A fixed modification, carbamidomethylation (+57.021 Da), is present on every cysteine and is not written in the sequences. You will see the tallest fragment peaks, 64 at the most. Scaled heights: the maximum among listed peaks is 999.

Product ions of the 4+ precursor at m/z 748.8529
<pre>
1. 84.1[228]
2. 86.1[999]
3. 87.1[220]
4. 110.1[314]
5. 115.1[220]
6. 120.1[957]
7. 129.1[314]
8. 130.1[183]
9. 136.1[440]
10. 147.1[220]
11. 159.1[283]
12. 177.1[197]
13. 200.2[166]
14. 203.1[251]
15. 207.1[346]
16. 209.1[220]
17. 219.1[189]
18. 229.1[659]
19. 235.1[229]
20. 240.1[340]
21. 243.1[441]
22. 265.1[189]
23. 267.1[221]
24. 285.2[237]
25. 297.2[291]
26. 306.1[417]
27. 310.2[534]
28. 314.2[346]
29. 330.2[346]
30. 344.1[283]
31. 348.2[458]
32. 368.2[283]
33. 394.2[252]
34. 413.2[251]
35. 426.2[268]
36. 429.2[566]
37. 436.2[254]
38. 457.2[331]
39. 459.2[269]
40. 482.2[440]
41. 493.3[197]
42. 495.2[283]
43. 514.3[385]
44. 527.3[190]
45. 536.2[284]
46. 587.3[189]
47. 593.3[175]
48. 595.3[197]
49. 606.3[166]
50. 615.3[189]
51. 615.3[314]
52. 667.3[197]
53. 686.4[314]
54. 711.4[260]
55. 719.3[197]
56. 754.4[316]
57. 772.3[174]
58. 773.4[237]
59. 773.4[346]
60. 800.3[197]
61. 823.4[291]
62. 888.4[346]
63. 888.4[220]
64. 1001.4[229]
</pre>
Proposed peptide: GGNIETLSVGNAAVMSFNNDIDSATGFYK (confidence 70%) or GGNIETLNVGNAAAMSFNNDIDSATGFYK selected as M+1 (confidence 15%)
Peak annotations, taking the likeliest candidate:
86.1 → Imm-L/I
120.1 → Imm-F
229.1 → b3
310.2 → y2
136.1 → Imm-Y
514.3 → y4
773.4 → y7
888.4 → y8
457.2 → y3
754.4 → b8-H2O
129.1 → y1-H2O
615.3 → y5
686.4 → y6
1001.4 → y9
115.1 → b2
147.1 → y1
667.3 → b7-H2O
772.3 → b8

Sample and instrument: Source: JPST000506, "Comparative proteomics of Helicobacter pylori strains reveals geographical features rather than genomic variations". Conditions of this sample: organism: Helicobacter pylori. The protease here was trypsin. The fragment scans are low resolution (about ±0.5 m/z).